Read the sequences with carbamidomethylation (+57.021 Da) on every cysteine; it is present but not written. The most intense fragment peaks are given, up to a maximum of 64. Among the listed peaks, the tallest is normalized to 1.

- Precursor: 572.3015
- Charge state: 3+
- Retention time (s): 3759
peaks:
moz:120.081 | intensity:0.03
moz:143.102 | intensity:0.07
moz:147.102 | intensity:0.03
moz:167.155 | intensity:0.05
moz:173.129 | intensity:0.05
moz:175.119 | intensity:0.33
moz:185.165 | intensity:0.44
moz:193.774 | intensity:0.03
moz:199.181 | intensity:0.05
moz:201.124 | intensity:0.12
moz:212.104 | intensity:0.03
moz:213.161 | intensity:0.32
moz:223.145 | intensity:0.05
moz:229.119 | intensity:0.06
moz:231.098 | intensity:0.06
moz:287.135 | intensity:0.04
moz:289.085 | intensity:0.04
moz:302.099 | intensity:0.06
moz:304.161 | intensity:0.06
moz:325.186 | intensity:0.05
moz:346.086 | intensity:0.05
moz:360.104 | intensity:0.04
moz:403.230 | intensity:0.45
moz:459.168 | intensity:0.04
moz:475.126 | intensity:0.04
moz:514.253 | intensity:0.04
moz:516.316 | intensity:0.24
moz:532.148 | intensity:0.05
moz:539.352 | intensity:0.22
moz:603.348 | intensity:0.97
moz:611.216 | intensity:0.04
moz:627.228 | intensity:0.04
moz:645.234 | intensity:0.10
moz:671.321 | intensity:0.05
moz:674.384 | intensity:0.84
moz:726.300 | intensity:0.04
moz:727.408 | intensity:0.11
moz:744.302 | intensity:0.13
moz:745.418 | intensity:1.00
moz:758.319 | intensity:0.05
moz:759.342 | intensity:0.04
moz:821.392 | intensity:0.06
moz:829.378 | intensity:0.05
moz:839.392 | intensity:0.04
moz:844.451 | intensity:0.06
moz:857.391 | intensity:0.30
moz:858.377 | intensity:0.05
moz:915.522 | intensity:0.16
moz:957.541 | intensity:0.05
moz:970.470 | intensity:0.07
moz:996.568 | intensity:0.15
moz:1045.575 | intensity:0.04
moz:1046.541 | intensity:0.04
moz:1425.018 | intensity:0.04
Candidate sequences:
* VLIDDDEGLAASLVER (prob. 99%)
Modified residues: none; Elemental formula: C73H123N19O28; Mass error: +2.4 ppm; Share of listed intensity explained: 76%; Bonds covered: 11 of 15; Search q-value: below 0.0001; Residues the ladder does not order: V1-L2, I3-D6
Interpreted peaks: 173.129 [int SL-CO], 175.119 [y1], 185.165 [a2], 201.124 [int SL], 213.161 [b2], 229.119 [int ID], 287.135 [y2-NH3], 302.099 [int DEG], 304.161 [y2], 346.086 [int DDD], 360.104 [int DDE], 403.230 [y3], 516.316 [y4], 603.348 [y5], 671.321 [b6], 674.384 [y6], 727.408 [y7-H2O], 745.418 [y7], 839.392 [b8-H2O], 857.391 [b8], 915.522 [y9], 970.470 [b9]

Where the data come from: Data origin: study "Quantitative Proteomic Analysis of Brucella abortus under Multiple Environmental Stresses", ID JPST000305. Sample origin: Brucella abortus. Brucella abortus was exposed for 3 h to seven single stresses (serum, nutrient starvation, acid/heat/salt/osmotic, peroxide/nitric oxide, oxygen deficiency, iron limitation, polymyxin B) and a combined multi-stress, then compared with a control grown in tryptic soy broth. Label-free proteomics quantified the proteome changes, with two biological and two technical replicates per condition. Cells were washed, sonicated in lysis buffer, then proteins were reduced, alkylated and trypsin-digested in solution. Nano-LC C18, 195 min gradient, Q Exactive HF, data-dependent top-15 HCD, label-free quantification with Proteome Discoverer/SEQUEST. Sample details: strain: 104-M; material: cells. The proteins underwent trypsin digestion.